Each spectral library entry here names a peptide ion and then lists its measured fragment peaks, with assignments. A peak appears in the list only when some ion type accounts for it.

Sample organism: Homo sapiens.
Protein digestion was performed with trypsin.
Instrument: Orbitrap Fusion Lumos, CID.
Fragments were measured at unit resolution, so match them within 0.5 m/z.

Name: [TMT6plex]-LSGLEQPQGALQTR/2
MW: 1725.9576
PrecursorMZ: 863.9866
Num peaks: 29
315.3 10 a1
343.3 24 b1
430.3 19 b2
487.3 21 b3
517.4 9 y4
570.4 9 y5-H2O
572.4 14 a4
600.4 36 b4
645.4 17 y6
701.4 13 a5
729.5 100 b5
829.5 24 a6
839.6 8 b6-H2O
855.2 39 precursor-H2O(2+)
857.5 41 b6
870.5 82 y8
981.5 19 y9-NH3
998.5 72 y9
1082.6 19 b8
1127.6 41 y10
1139.7 10 b9
1210.7 26 b10
1240.6 16 y11
1297.7 35 y12
1323.7 19 b11
1384.7 96 y13
1385.7 8 y13+i
1451.8 9 b12
1552.8 10 b13
Confidence: 99%

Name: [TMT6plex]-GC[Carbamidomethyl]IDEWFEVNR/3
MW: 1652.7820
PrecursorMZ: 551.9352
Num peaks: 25
159.0 9 W immonium
289.2 15 y2
332.7 25 y5(2+)
338.2 8 b4(2+)
388.2 39 y3
402.8 9 b5(2+)
425.8 36 y6(2+)
486.7 23 b6-H2O(2+)
495.8 90 b6(2+)
500.2 9 y4-NH3
517.3 84 y4
518.3 11 y4+i
560.3 17 b3
569.4 41 b7(2+)
633.9 32 b8(2+)
647.3 13 a4 or y5-NH3
664.3 100 y5
665.3 14 y5+i
675.3 15 b4
683.3 34 b9(2+)
804.4 95 b5
805.3 14 b5+i
850.4 14 y6
990.5 47 b6
991.4 11 b6+i
Confidence: 99%

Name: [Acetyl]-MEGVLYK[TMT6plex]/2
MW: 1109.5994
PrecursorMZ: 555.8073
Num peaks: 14
275.1 3 a2
360.1 16 b3
376.3 62 y1
431.2 12 a4
459.2 87 b4
460.2 4 b4+i
469.3 20 y6(2+)
539.4 100 y2
546.8 16 precursor-H2O(2+)
572.3 58 b5
652.4 84 y3
735.3 47 b6
736.2 8 b6+i
808.5 3 y5
Confidence: 99%

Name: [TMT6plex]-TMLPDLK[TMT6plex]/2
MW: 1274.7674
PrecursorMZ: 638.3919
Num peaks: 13
331.2 10 b1
376.3 13 y1
462.2 27 b2
489.4 100 y2
490.3 6 y2+i
547.3 10 a3
575.3 57 b3
629.5 33 precursor-H2O(2+)
701.5 72 y4
787.4 86 b5
814.5 18 y5
900.4 9 b6
945.5 14 y6
Confidence: 98%

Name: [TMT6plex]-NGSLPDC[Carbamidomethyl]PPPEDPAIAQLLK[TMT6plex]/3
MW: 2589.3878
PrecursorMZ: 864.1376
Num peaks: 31
376.2 16 y1
488.4 4 b3
489.4 34 y2
490.3 3 y2+i
541.9 7 y8(2+)
601.3 24 b4
602.4 14 y3
730.5 12 y4
760.9 5 y12(2+)
801.5 22 y5
802.4 4 y5+i
809.6 64 y13(2+)
813.4 3 b6
839.0 8 b14(2+)
889.6 4 y14(2+)
895.5 16 b15(2+)
914.6 3 y6
931.0 11 b16(2+)
973.4 54 b7
974.4 7 b7+i
994.9 3 b17(2+)
995.6 10 y16(2+)
1051.6 100 b18(2+)
1070.5 3 b8
1082.7 10 y8
1107.9 21 b19(2+)
1197.7 4 y9
1393.6 6 b11
1508.6 10 b12
1520.8 3 y12
1789.8 3 b15
Confidence: 99%